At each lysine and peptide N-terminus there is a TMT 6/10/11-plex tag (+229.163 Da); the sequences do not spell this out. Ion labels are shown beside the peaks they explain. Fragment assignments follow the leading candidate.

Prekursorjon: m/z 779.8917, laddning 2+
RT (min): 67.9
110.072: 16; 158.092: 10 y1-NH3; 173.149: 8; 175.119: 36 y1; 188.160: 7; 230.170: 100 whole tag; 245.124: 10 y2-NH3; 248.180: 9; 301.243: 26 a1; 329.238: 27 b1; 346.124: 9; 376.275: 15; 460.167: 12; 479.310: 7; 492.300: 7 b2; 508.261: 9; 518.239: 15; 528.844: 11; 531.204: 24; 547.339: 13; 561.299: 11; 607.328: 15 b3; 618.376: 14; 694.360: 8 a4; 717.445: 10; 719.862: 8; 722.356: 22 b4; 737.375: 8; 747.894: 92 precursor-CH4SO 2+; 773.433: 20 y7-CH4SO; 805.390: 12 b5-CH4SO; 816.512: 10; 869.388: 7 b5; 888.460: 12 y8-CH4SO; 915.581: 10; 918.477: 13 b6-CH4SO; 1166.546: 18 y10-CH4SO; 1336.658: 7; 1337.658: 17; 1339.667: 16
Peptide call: VYDDM(+15.99)ILAMSR (confidence 0.98)
Molecular formula: C64[13C]4H112N15[15N]O21S2
Mass error: -2.9 ppm
Explained intensity: 62%
Cleavages seen: 6 of 10
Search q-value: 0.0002
From protein: Myomesin 2 (MYOM2, F7AS17)
Location: 1245-1255
Organism: Equus caballus

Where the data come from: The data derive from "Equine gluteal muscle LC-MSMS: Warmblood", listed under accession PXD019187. The sample was sourced from Equus caballus. Sample details: strain: Warmblood; material: gluteus medius muscle; mixed groups: myofibrillar myopathy and control horses in one TMT10 set; extract: RIPA buffer protein extract, tryptic peptides. The protease used was trypsin. Instrument | Q Exactive HF.